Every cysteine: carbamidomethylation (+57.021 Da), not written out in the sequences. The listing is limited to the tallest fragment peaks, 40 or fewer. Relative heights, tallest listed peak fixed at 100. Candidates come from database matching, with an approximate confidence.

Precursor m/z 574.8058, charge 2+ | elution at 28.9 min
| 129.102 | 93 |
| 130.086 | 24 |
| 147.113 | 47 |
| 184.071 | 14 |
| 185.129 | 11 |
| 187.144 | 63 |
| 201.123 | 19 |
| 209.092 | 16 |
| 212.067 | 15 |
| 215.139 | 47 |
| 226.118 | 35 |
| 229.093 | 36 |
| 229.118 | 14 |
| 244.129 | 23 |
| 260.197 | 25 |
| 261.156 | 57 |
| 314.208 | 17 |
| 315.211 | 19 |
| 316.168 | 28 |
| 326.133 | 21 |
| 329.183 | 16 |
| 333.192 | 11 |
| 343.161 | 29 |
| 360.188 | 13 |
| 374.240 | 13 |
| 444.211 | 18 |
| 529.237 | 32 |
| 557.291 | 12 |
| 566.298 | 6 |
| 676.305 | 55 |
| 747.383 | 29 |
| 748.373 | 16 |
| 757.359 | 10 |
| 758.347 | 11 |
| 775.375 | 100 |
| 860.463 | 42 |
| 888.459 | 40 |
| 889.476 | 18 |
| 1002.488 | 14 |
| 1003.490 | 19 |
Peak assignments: y1 +K 147.113, y2 +N 261.156, y3 +I 374.240, b4 529.237, b5 +F 676.305, b6 +V 775.375, b7 +I 888.459, y1-18 129.102, y1-17 130.086, y2-17 244.129, b6-18 757.359, b6-17 758.347, a6 747.383, a7 860.463, prec-17^2 566.298
Call: QREDFVINK (0.99)
Modified residues: none; Precursor error: -1.3 ppm; Explained intensity: 52%; Cleavages seen: 5 of 8; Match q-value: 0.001; Precursor neutral mass: 1147.597 Da; Residues whose order the peaks leave open: Q1-D4

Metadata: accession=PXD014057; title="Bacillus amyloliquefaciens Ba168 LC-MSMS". Sample species: Bacillus amyloliquefaciens. Experimental condition: strain: Ba168 (CGMCC 6462); material: culture supernatant proteins; medium: inorganic nitrogen medium (glucose, ammonium sulfate); time: 72 h; extract: ammonium sulfate precipitate, tryptic digest. The digesting enzyme was trypsin. The measurements were made on Q Exactive.